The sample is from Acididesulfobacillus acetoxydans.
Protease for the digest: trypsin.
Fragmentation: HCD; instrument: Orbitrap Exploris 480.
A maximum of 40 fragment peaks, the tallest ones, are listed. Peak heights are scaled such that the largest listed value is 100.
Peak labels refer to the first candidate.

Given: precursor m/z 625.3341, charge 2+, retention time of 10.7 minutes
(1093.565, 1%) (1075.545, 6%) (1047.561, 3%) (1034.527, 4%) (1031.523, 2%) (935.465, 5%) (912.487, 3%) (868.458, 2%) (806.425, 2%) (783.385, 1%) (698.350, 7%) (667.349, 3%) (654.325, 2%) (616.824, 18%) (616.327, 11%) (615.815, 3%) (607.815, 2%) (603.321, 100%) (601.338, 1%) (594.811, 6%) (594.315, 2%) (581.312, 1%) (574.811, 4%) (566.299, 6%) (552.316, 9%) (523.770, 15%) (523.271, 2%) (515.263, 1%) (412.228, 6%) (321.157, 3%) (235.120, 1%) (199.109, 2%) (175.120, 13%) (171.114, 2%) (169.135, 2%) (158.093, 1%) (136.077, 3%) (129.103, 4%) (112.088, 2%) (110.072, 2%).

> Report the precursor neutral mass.
(m/z − 1.00728) × 2 = 1248.654 Da.

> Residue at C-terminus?
The residue is arginine (R).

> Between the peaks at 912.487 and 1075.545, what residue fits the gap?
A residue mass of 163.063, that of tyrosine (Y), matches the observed gap of 163.058.

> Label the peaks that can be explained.
y1 +R (175.120), y4 +TLY (552.316), y5 +D (667.349), y6^2 +R (412.228), y9^2 +PVE (574.811), b2 +TP (199.109), b6 (698.350), b8 +TL (912.487), b9 +Y (1075.545), y1-NH3 (158.093), y2-NH3 (321.157), y6-NH3 (806.425), y7-NH3 (935.465), y8-NH3 (1034.527), b5-NH3 (566.299), a2 (171.114), a9 (1047.561), precursor-H2O^2 (616.327), precursor-NH3^2 (616.824), Imm-R-NH3 (112.088), Imm-Y (136.077)

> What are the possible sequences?
TPVERDTLYR (99%)

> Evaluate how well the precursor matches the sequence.
Calc. m/z 625.3304, error +5.9 ppm.